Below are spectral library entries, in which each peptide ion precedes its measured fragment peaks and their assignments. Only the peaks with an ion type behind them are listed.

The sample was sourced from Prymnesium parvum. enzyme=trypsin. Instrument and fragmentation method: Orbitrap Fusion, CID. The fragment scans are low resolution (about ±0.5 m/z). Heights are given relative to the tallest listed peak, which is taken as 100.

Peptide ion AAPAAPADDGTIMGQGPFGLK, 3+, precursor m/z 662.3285
311.17 13% b_4
317.21 17% y_3
373.74 9% y_7(2+)
382.19 47% b_5
446.18 12% y_4-H2O
467.70 17% y_9(2+)
524.29 22% y_10(2+)
526.23 20% b_12(2+)
561.31 29% y_5
591.78 15% b_13(2+)
618.35 85% y_6
619.25 10% y_6 13C
620.52 11% b_14(2+)
746.43 17% y_7
802.43 28% y_16(2+)
803.44 100% y_8
917.42 9% y_9-NH3
919.86 14% b_20(2+)
921.86 14% y_19(2+)
934.55 43% y_9
935.70 8% y_9 13C
938.53 10% b_11
1047.42 20% y_10
1051.54 41% b_12
1052.58 12% b_12 13C
Conf.: near certain

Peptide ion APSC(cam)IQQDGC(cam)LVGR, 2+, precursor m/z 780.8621
232.12 41% y_2
331.25 22% y_3
398.19 9% b_4-H2O
416.20 8% b_4
444.32 21% y_4
501.22 15% a_5
511.37 7% b_5-H2O
529.24 16% b_5
530.21 7% b_5 13C
586.46 7% y_5-H2O
657.41 16% b_6
661.36 100% y_6
745.37 20% y_13(2+)
768.41 6% b_7-NH3
771.80 30% precursor-H2O(2+)
776.37 22% y_7
886.45 6% y_8-H2O
900.43 46% b_8
901.26 12% b_8 13C
904.49 51% y_8
905.35 12% y_8 13C
1014.58 8% y_9-H2O
1032.56 61% y_9
1117.45 8% b_10
1145.61 23% y_10
1146.59 7% y_10 13C
1213.55 6% b_11-NH3
1230.52 11% b_11
1305.72 8% y_11
1329.59 43% b_12
1392.67 15% y_12
1393.53 12% y_12 13C
Conf.: near certain

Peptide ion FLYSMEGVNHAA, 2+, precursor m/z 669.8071
233.22 18% a_2
261.10 23% b_2
412.12 23% y_4
424.17 22% b_3
511.22 31% y_5 or b_4
539.65 36% y_10(2+)
568.19 81% y_6
589.76 21% b_10(2+)
625.28 19% b_11(2+) or b_5-NH3
642.32 10% b_5
660.86 37% precursor-H2O(2+)
679.28 5% y_7-H2O
697.37 44% y_7
743.33 8% a_6
753.38 14% b_6-H2O
754.46 7% b_6-H2O 13C
771.37 32% b_6
828.36 33% y_8
897.44 7% y_9-H2O
898.36 15% y_9-NH3
909.51 6% b_8-H2O
915.34 56% y_9
927.55 14% b_8
1078.51 100% y_10
1178.55 6% b_10
Conf.: near certain